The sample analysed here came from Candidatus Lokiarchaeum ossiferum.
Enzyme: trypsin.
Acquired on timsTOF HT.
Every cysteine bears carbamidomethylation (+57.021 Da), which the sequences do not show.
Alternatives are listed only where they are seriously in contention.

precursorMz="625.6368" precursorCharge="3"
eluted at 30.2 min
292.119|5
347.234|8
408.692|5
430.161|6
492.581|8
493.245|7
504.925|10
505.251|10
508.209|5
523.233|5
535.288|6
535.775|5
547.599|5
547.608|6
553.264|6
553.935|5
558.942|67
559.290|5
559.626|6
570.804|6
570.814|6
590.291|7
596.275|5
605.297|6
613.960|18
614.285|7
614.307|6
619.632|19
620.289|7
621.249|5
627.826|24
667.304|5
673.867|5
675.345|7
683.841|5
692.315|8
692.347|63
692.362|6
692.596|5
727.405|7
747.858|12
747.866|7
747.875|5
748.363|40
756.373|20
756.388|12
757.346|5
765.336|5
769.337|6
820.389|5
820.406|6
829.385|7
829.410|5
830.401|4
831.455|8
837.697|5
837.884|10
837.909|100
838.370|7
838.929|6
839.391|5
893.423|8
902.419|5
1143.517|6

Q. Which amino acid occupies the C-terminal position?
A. Residue: lysine (K).

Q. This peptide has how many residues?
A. It has 16 residues.

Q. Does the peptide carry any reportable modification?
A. No, none.

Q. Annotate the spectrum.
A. y3 +LSK = 347.234, y7 = 831.455, y9++ +TH = 535.288, y10++ +A = 570.804, y11++ +N = 627.826, y12++ +E = 692.347, y13++ +Q = 756.373, y14++ +Y = 837.909, y14+++ = 558.942, y15++ +E = 902.419, b5 = 621.249, y12-NH3++ = 683.841, y13-NH3++ = 747.866, y14-NH3++ = 829.385, y15-H2O++ = 893.423, precursor-H2O+++ = 619.632

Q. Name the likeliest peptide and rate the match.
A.
  AEYQENATHLQQDLSK (confidence 0.99)